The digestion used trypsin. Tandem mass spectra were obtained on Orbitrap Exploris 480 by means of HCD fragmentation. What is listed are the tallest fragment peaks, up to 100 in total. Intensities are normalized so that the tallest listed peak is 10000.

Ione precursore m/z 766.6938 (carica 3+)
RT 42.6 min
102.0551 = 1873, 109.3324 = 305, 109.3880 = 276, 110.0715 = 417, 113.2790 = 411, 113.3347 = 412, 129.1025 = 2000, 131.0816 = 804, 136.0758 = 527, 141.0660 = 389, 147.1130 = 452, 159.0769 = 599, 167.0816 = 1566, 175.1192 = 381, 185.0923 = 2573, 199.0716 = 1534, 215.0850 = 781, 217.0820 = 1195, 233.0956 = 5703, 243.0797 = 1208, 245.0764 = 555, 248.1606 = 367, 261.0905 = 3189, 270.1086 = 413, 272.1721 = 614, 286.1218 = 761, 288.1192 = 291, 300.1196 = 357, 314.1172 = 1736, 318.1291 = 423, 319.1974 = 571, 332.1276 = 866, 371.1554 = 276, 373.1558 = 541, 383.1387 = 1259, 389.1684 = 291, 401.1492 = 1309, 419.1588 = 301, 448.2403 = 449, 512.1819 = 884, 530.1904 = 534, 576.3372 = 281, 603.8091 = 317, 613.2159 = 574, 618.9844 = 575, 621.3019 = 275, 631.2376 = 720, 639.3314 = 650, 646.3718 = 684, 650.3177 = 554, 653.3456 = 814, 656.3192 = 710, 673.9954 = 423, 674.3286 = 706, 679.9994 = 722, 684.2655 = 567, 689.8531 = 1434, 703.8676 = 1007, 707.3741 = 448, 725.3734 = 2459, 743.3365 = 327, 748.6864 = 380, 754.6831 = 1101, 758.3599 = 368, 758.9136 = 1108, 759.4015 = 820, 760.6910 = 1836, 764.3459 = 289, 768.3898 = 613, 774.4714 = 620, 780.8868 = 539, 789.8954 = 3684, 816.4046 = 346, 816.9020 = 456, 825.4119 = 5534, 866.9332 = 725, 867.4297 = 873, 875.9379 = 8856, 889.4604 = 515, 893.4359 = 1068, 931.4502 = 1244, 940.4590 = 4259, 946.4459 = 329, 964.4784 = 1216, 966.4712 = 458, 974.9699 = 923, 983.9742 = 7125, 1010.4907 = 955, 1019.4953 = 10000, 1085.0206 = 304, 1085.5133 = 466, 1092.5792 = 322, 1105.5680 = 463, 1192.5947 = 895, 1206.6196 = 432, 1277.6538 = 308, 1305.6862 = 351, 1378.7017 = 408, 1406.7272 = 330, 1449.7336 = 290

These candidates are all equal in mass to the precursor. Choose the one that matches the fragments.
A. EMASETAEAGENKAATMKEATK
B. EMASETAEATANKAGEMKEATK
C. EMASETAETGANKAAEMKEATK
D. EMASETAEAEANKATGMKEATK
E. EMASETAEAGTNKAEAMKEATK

B
The b and y ions that match come to 20 for A, 27 for B, 18 for C, 20 for D and 20 for E.

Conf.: confident
Labelled peaks: 1019.4953 = y20++, 875.9379 = y17++, 983.9742 = y19++, 233.0956 = a2+, 825.4119 = y16++, 940.4590 = y18++, 789.8954 = y15++, 261.0905 = b2+, 725.3734 = y14++, 129.1025 = y1-H2O+, 102.0551 = a1+, 760.6910 = precursor-H2O+++, 314.1172 = b3-H2O+, 199.0716 = internal SE-H2O, 689.8531 = y13++, 401.1492 = b4-H2O+, 931.4502 = y18-H2O++, 964.4784 = y9+, 243.0797 = b2-H2O+, 217.0820 = internal SE, 893.4359 = y8+, 1010.4907 = y20-H2O++, 974.9699 = y19-H2O++, 867.4297 = y17-NH3++, 332.1276 = b3+, 131.0816 = internal AS-CO, 866.9332 = y17-H2O++, 679.9994 = y20+++, 631.2376 = b6-H2O+, 656.3192 = y19+++, 639.3314 = y12++, 159.0769 = internal AS, 319.1974 = y3+, 780.8868 = y15-H2O++, 530.1904 = b5-H2O+, 1085.5133 = y21++ isotope, 816.9020 = y16-NH3++, 147.1130 = y1+, 448.2403 = y4+, 707.3741 = y6+, 1206.6196 = y11+, 318.1291 = internal SET, 270.1086 = internal ASE-H2O, 1378.7017 = y13+, 141.0660 = internal AS-H2O, 248.1606 = y2+, 300.1196 = internal SET-H2O, 816.4046 = y16-H2O++, 1092.5792 = y10+, 603.8091 = y11++, 1277.6538 = y12+, 1085.0206 = y21++, 419.1588 = b4+, 288.1192 = internal ASE, 389.1684 = internal ASET, 1449.7336 = y14+, 576.3372 = y5+